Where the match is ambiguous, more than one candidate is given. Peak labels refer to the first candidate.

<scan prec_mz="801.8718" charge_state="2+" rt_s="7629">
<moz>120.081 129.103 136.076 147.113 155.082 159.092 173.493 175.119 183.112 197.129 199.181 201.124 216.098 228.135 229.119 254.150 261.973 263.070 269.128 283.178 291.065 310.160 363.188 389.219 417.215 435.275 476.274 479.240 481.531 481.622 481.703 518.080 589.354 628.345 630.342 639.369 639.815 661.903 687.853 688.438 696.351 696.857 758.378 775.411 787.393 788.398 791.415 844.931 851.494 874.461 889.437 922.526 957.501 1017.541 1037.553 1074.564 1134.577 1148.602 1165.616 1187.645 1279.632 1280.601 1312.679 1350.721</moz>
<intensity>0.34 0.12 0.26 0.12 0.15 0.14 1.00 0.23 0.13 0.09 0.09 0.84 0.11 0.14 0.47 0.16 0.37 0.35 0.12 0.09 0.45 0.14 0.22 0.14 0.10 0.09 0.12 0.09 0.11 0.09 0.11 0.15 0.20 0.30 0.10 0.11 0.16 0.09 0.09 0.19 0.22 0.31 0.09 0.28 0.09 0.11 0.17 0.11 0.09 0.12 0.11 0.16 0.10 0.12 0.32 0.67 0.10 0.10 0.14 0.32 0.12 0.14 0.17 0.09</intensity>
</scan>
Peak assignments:
ion	m/z
b2	291.065
a2	263.070
immonium F	120.081
y9	1037.553
immonium Y	136.076
y3	363.188
y5	589.354
y11	1312.679
y8	922.526
y10	1165.616
y4	476.274
y1	147.113
y1-H2O	129.103
y7	851.494
Top candidate: C[Carboxymethyl]EFQDAYVLLSEK (99%)
Mods: carboxymethylation on C1; Molecular formula: C71H107N15O25S; Precursor error: +0.5 ppm; Matched intensity: 24%; Backbone bonds with an ion: 9 of 12; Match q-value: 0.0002; Protein: 60 kDa heat shock protein, mitochondrial (HSPD1, P10809); Taxon: Homo sapiens; Measured neutral mass: 1601.729 Da

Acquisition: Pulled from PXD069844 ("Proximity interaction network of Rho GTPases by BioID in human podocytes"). The material is from Homo sapiens. Conditions of this sample: material: immortalized podocytes, streptavidin pulldown; treatment: BioID bait Rac1; genotype: nucleotide-free mutant. Peptides were generated by digestion with trypsin. The instrument used was Orbitrap Fusion.